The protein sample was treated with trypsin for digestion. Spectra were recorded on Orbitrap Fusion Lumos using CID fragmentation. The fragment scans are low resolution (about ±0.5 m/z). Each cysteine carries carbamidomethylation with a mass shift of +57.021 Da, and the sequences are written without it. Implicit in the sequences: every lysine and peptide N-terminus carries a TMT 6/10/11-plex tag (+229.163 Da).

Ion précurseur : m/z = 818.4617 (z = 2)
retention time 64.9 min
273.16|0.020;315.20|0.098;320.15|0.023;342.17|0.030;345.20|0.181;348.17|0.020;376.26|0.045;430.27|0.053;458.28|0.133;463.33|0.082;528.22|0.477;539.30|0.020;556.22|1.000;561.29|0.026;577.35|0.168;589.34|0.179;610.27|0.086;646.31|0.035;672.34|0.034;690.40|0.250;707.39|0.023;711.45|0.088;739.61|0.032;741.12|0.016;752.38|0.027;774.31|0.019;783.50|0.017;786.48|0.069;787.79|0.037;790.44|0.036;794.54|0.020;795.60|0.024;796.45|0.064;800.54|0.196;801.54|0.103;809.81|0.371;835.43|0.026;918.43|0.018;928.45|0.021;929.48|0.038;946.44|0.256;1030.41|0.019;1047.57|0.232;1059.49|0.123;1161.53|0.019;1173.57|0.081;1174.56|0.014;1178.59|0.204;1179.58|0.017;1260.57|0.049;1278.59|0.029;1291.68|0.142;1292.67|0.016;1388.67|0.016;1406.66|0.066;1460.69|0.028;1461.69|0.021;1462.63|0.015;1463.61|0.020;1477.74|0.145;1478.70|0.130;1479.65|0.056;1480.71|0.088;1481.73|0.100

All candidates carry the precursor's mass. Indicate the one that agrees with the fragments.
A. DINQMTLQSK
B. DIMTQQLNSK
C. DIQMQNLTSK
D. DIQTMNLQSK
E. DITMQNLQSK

Answer: B
b and y ions with a match: 10 for A, 15 for B, 10 for C, 10 for D and 13 for E.

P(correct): 99%
Annotation:
376.26 → y1
463.33 → y2
577.35 → y3
1047.57 → y7
1178.59 → y8
1291.68 → y9
646.31 → y9^2
345.20 → b1
458.28 → b2
589.34 → b3
1059.49 → b7
1173.57 → b8
1260.57 → b9
672.34 → b4-H2O
430.27 → a2
561.29 → a3
790.44 → a5
690.40 → y4 or b4
946.44 → b6 or y6
809.81 → p-H2O^2
1174.56 → b8 13C
1179.58 → y8 13C
1292.67 → y9 13C